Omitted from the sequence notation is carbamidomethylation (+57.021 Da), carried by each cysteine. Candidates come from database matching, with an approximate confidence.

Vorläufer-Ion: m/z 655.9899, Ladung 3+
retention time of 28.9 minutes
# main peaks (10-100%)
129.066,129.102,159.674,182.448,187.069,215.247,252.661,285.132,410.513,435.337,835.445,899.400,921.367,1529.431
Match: HFYAESADPLPAGAHQVR (prob. 0.60)
Fragment assignments: 285.132: b2; 835.445: y8; 921.367: b8

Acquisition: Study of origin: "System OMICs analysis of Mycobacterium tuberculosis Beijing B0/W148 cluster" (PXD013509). The sample derives from Mycobacterium tuberculosis. Experimental condition: material: cells; medium: Middlebrook 7H9 with OADC; extract: whole-cell lysate, in-gel trypsin digest. Protein cleavage by trypsin. The spectra were recorded on Q Exactive.